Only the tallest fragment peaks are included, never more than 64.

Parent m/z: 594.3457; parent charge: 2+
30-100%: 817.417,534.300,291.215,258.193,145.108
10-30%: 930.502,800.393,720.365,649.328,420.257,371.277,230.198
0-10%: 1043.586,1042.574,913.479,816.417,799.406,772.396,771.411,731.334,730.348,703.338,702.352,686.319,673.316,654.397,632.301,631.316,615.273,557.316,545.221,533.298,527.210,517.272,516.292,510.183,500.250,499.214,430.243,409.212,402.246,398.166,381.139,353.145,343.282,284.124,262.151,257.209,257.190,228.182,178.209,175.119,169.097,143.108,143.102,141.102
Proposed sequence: [+144.1021]-LIPADNEK[+144.1021], 0.99
Chemical formula: C47[13C]6H90N12[15N]2O16; Error: -2.8 ppm
Peak identities: 817.417 (y6); 258.193 (b1); 534.300 (y3); 145.108 (whole tag); 291.215 (y1); 230.198 (a1); 649.328 (y4); 720.365 (y5); 420.257 (y2); 930.502 (y7); 371.277 (b2); 800.393 (y6-NH3); 402.246 (y2-H2O); 799.406 (y6-H2O); 517.272 (y3-NH3); 409.212 (y6++); 527.210 (int. PADNE); 284.124 (int. PAD); 398.166 (int. PADN); 343.282 (a2); 169.097 (int. PA); 141.102 (int. PA-CO); 632.301 (y4-NH3); 654.397 (b5); 703.338 (y5-NH3); 631.316 (y4-H2O); 913.479 (y7-NH3); 702.352 (y5-H2O); 516.292 (y3-H2O)

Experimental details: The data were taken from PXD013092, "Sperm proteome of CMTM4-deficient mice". Species of origin: Mus musculus. The sample: material: sperm; itraq mix: Cmtm4 knockout and wild type. Digest: trypsin. The instrument used was Q Exactive.